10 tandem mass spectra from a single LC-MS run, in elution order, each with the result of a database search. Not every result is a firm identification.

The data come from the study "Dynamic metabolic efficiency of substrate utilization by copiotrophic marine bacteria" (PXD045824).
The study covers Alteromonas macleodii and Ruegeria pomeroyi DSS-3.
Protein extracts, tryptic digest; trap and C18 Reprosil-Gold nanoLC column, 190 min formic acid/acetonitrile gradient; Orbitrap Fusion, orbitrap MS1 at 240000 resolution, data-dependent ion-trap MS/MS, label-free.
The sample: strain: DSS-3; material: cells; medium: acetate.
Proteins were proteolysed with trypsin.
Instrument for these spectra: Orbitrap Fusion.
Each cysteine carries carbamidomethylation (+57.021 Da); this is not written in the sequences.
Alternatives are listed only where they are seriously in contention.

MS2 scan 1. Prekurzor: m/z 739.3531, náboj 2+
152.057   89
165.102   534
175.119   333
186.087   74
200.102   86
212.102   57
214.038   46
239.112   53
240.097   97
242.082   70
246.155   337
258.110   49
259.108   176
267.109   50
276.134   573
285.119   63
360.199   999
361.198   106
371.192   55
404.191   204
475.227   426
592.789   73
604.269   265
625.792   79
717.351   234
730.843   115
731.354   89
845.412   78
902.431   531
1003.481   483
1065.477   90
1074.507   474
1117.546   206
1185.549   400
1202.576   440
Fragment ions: 175.12 -> y1; 246.16 -> y2; 360.20 -> y3; 604.27 -> y5; 717.35 -> y6; 845.41 -> y7; 902.43 -> y8; 1074.51 -> y10; 1202.58 -> y11; 276.13 -> b2; 404.19 -> b3; 475.23 -> b4; 1003.48 -> b9; 1185.55 -> y11-NH3; 592.79 -> y11-H2O++; 259.11 -> b2-NH3; 730.84 -> precursor-NH3++; 186.09 -> internal GQ; 200.10 -> internal QA; 371.19 -> internal QLE
What it could be:
#1 FQQATGQLEN[Deamidated]NAR (confidence 85%)
#2 FQQATGQLENN[Deamidated]AR (confidence 10%)
Same sequence; the site is what is uncertain.
Molecular formula: C61H96N20O23
Error: -2.8 ppm
Bond coverage: 11 of 12

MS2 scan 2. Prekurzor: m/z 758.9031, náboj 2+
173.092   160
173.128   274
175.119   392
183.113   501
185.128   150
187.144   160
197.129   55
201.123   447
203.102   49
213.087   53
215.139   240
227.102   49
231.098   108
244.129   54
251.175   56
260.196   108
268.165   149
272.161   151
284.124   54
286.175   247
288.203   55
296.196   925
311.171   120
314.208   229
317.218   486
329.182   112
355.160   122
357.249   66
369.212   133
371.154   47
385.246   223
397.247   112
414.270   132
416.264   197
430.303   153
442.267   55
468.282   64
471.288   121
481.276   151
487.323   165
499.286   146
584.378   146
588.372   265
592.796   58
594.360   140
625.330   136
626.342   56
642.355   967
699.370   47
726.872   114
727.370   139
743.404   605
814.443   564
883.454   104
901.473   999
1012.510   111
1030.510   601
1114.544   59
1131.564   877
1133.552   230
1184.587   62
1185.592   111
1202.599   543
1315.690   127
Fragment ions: 175.12 -> y1; 288.20 -> y2; 416.26 -> y3; 642.36 -> y5; 743.40 -> y6; 814.44 -> y7; 901.47 -> y8; 1030.51 -> y9; 1131.56 -> y10; 1202.60 -> y11; 1315.69 -> y12; 201.12 -> b2; 314.21 -> b3; 385.25 -> b4; 625.33 -> y5-NH3; 883.45 -> y8-H2O; 1012.51 -> y9-H2O; 1114.54 -> y10-NH3; 1184.59 -> y11-H2O; 592.80 -> y11-H2O++; 183.11 -> b2-H2O; 296.20 -> b3-H2O; 468.28 -> b5-H2O; 173.13 -> a2; 357.25 -> a4; 173.09 -> internal AT; 185.13 -> internal LA; 187.14 -> internal TL-CO; 197.13 -> internal TL-H2O; 203.10 -> internal TE-CO; 213.09 -> internal TE-H2O; 215.14 -> internal TL; 227.10 -> internal PE; 231.10 -> internal TE; 268.17 -> internal TLA-H2O; 286.18 -> internal TLA; 355.16 -> internal PEQ; 1185.59 -> y11-H2O isotope
What it could be:
#1 VTLATESATPEQIR via the M+1 peak (confidence 99%)
Molecular formula: C64H110N18O24
Bond coverage: 11 of 13

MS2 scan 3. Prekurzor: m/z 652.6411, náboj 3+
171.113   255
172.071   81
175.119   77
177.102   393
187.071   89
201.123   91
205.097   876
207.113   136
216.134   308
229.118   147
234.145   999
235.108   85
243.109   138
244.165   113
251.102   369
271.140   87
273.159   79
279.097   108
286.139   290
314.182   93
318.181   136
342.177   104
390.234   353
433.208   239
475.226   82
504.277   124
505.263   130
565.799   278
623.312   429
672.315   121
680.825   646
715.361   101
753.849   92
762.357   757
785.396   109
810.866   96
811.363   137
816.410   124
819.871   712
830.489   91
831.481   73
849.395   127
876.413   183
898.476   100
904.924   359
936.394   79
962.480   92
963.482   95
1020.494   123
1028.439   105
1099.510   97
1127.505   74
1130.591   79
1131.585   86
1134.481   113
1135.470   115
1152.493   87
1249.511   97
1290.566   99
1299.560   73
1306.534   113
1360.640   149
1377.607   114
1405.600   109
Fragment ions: 234.15 -> y2; 390.23 -> y4; 504.28 -> y5; 830.49 -> y8; 1130.59 -> y11; 565.80 -> y11++; 623.31 -> y12++; 1360.64 -> y13; 680.83 -> y13++; 762.36 -> y14++; 819.87 -> y15++; 876.41 -> y16++; 904.92 -> y17++; 205.10 -> b2; 318.18 -> b3; 433.21 -> b4; 216.13 -> y2-H2O; 672.32 -> y13-NH3++; 753.85 -> y14-NH3++; 810.87 -> y15-H2O++; 811.36 -> y15-NH3++; 177.10 -> a2; 171.11 -> internal GL; 172.07 -> internal NG; 187.07 -> internal DA; 201.12 -> internal LD-CO; 229.12 -> internal LD; 251.10 -> internal DY-CO; 271.14 -> internal VNG; 279.10 -> internal DY; 286.14 -> internal GLD; 342.18 -> internal AVNG; 1131.59 -> y11 isotope
What it could be:
#1 FGLDYN[Deamidated]DANDRAVNGVSK (confidence 98%)
Molecular formula: C83H126N24O31
Error: -0.3 ppm
Bond coverage: 11 of 17

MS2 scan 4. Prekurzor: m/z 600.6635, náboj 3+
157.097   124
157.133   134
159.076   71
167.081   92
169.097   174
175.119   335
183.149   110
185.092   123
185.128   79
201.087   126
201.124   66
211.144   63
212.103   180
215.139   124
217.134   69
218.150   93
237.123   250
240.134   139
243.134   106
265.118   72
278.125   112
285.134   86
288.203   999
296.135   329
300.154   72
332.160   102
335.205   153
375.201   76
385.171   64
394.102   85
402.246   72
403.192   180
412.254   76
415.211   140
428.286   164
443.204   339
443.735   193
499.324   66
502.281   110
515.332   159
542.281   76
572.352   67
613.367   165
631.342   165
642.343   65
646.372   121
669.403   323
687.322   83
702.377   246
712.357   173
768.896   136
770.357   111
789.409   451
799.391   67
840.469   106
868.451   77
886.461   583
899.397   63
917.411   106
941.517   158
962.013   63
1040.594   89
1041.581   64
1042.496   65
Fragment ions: 175.12 -> y1; 288.20 -> y2; 515.33 -> y4; 572.35 -> y5; 669.40 -> y6; 335.21 -> y6++; 840.47 -> y8; 941.52 -> y9; 1040.59 -> y10; 159.08 -> b2; 240.13 -> b3-H2O; 332.16 -> internal PAY
What it could be:
#1 GTVPAYAVVTGNPGQVIR via the M+1 peak (confidence 90%)
Molecular formula: C80H131N23O24
Bond coverage: 9 of 17

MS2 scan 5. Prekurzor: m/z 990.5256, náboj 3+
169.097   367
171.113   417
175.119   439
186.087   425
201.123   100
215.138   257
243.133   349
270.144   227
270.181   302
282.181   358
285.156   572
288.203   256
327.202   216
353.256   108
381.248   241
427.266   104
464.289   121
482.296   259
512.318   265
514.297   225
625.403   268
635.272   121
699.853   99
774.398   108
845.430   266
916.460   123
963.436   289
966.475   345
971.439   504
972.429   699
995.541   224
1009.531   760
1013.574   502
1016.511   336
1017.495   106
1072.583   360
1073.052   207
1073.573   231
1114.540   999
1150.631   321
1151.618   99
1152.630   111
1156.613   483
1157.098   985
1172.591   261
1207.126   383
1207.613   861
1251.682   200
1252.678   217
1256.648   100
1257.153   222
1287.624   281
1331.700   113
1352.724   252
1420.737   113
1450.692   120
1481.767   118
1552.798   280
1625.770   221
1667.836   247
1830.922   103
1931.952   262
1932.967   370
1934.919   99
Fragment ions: 175.12 -> y1; 288.20 -> y2; 1013.57 -> y11; 1150.63 -> y12; 1251.68 -> y13; 1352.72 -> y14; 1481.77 -> y15; 1552.80 -> y16; 1667.84 -> y17; 1931.95 -> y19; 966.48 -> y19++; 1207.13 -> y24++; 1256.65 -> y25++; 171.11 -> b2; 270.18 -> b3; 327.20 -> b4; 270.14 -> internal TPA; 282.18 -> internal PAL; 285.16 -> internal VGQ; 381.25 -> internal PALV; 482.30 -> internal PALVT; 1252.68 -> y13 isotope; 1257.15 -> y25++ isotope; 1932.97 -> y19 isotope
What it could be:
#1 GIVGQVTPALVTYDAETTHGGSGGPVLTLR via the M+3 peak (confidence 98%)
Molecular formula: C130H212N36O43
Bond coverage: 15 of 29

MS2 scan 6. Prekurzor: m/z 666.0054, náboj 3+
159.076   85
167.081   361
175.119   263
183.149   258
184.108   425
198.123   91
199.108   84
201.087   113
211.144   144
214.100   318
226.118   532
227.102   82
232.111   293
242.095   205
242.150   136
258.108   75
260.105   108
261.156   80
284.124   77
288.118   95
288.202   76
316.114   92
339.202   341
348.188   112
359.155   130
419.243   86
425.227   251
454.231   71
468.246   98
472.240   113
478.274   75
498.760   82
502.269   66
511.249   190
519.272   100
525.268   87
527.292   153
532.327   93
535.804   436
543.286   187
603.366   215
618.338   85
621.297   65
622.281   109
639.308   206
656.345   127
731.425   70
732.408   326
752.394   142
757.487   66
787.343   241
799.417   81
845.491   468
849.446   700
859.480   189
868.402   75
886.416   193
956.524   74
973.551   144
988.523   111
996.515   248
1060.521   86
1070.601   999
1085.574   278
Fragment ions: 261.16 -> y2; 348.19 -> y3; 511.25 -> y4; 639.31 -> y5; 752.39 -> y6; 849.45 -> y7; 425.23 -> y7++; 996.52 -> y8; 498.76 -> y8++; 159.08 -> b2; 288.12 -> b3; 359.16 -> b4; 472.24 -> b5; 787.34 -> b8; 886.42 -> b9; 621.30 -> y5-H2O; 622.28 -> y5-NH3; 454.23 -> b5-H2O; 525.27 -> b6-H2O; 868.40 -> b9-H2O; 258.11 -> internal GEA; 316.11 -> internal AED; 339.20 -> internal PIQ; 502.27 -> internal PIQY
What it could be:
#1 TGEALAEDVIFPIQYSNK via the M+1 peak (confidence 99%)
Molecular formula: C90H139N21O30
Bond coverage: 13 of 17

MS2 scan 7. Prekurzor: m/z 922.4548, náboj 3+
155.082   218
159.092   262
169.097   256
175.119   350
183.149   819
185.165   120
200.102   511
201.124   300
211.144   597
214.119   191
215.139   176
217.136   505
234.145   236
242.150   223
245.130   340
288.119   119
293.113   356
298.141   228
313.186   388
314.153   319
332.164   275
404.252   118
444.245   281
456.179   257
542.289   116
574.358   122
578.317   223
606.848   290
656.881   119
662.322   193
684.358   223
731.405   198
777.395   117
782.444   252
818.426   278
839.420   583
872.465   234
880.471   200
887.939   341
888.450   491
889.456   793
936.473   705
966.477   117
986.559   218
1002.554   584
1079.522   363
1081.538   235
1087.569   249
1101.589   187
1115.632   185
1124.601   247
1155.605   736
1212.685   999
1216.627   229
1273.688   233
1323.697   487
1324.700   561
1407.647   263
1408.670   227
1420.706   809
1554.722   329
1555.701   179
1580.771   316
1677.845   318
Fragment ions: 175.12 -> y1; 542.29 -> y4; 684.36 -> y6; 1155.61 -> y10; 578.32 -> y10++; 1323.70 -> y12; 1580.77 -> y14; 1677.85 -> y15; 839.42 -> y15++; 887.94 -> y16++; 936.47 -> y17++; 1216.63 -> y22++; 245.13 -> b2; 332.16 -> b3; 314.15 -> b3-H2O; 217.14 -> a2; 1324.70 -> y12 isotope
What it could be:
#1 MLSIFDQGPPPPCPAPFNLAAHVMR via the M+2 peak (confidence 80%)
#2 MLSIFDQ[Deamidated]GPPPPCPAPFNLAAHVMR via the M+1 peak (confidence 10%)
The extra dalton could be deamidation or an isotope peak.

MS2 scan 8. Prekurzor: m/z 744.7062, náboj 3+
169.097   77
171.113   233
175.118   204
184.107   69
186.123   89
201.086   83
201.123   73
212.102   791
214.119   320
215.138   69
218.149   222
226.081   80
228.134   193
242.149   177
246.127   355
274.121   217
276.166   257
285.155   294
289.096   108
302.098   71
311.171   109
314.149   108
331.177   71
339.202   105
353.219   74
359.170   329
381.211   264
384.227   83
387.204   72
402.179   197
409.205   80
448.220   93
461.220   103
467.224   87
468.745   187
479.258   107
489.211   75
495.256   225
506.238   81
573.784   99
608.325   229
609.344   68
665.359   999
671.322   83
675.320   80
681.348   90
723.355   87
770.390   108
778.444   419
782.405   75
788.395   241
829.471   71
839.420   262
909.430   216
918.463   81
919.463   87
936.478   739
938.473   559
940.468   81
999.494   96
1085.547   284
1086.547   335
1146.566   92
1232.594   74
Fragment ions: 218.15 -> y2; 381.21 -> y3; 495.26 -> y4; 665.36 -> y6; 778.44 -> y7; 938.47 -> y8; 1085.55 -> y9; 171.11 -> b2; 242.15 -> b3; 402.18 -> b4; 788.40 -> b8; 999.49 -> b10; 1146.57 -> b11; 201.12 -> y2-NH3; 671.32 -> b7-H2O; 770.39 -> b8-H2O; 285.16 -> internal GLN; 289.10 -> internal GAC; 311.17 -> internal VPN; 359.17 -> internal PNF; 448.22 -> internal GLNY; 506.24 -> internal PNFF; 1086.55 -> y9 isotope
What it could be:
#1 IGACLSSVPNFFCIGLNYAK via the M+1 peak (confidence 99%)
Molecular formula: C101H155N25O28S2
Bond coverage: 12 of 19

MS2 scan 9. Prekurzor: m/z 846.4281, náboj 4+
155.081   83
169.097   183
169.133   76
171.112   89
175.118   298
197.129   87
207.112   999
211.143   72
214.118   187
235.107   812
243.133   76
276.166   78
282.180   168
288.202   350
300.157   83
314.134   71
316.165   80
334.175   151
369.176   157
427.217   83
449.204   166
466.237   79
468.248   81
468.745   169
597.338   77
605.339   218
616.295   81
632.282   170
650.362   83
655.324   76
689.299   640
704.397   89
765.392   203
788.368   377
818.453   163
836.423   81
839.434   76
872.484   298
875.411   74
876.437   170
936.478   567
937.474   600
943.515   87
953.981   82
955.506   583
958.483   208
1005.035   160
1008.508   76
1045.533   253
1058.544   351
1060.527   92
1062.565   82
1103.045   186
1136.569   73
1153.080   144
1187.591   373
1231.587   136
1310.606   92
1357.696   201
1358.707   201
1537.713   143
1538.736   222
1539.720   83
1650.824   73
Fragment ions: 175.12 -> y1; 466.24 -> y4; 650.36 -> y6; 765.39 -> y7; 836.42 -> y8; 937.47 -> y9; 1008.51 -> y10; 1136.57 -> y11; 169.10 -> b2; 282.18 -> b3; 953.98 -> b19++; 1187.59 -> b23++
What it could be:
#1 APLLIELKDQDGGMGPDVGPLEQATADALAGYR via the M+1 peak (confidence 85%)
Molecular formula: C147H237N39O50S
Bond coverage: 11 of 32

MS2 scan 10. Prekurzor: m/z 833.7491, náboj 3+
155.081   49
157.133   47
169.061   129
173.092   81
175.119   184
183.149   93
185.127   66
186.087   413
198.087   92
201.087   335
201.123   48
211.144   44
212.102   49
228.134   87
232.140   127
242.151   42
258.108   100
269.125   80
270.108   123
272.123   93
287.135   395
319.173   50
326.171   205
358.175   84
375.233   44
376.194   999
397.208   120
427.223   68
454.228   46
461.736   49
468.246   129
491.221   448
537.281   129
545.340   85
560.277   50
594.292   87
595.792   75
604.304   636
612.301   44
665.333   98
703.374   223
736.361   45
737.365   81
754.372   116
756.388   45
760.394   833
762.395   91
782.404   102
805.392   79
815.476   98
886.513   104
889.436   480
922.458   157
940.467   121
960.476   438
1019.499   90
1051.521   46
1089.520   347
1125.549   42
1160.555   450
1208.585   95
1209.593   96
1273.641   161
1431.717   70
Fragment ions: 175.12 -> y1; 232.14 -> y2; 319.17 -> y3; 376.19 -> y4; 491.22 -> y5; 604.30 -> y6; 703.37 -> y7; 760.39 -> y8; 889.44 -> y9; 960.48 -> y10; 1089.52 -> y11; 1160.56 -> y12; 1273.64 -> y13; 1431.72 -> y15; 186.09 -> b2; 287.14 -> b3; 612.30 -> b6; 754.37 -> b8; 940.47 -> b10; 169.06 -> b2-NH3; 269.13 -> b3-H2O; 270.11 -> b3-NH3; 594.29 -> b6-H2O; 665.33 -> b7-H2O; 736.36 -> b8-H2O; 922.46 -> b10-H2O; 1208.59 -> b13-H2O; 157.13 -> internal AI-CO; 173.09 -> internal AE-CO; 183.15 -> internal PL-CO; 185.13 -> internal AI; 201.09 -> internal AE; 211.14 -> internal PL; 228.13 -> internal VQ; 258.11 -> internal DAA; 272.12 -> internal AEA; 326.17 -> internal PLD; 397.21 -> internal PLDA; 468.25 -> internal PLDAA; 1209.59 -> b13-H2O isotope
What it could be:
#1 GQTPLDAASVQSAIAEAEGVLN[Deamidated]GSGR (confidence 99%)
Molecular formula: C103H171N31O41
Error: +0.2 ppm
Bond coverage: 19 of 25